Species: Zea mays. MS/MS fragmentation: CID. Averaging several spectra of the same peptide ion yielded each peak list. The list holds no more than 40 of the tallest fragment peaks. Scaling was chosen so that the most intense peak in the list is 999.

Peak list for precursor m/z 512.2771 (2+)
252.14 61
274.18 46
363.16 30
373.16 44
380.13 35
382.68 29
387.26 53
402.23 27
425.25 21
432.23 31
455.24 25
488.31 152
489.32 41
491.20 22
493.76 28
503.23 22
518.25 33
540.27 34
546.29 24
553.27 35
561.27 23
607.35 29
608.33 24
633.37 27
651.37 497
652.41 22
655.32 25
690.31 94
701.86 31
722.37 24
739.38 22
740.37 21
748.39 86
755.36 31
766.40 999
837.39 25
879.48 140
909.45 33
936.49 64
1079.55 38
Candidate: SGIDYTIVR
P(correct): 99%
Also possible: n/a
PTMs: none | Monoisotopic mass: 1022.5397 Da | Explained intensity: 72% | Cleavages seen: 7 of 8
Peaks accounted for: y2 = 274.18; b4 = 373.16; internal DYT = 380.13; y3 = 387.26; y4 = 488.31; y4 13C = 489.32; y5-H2O = 633.37; y5 = 651.37; y6-H2O = 748.39; y6 = 766.40; y7 = 879.48; y8 = 936.49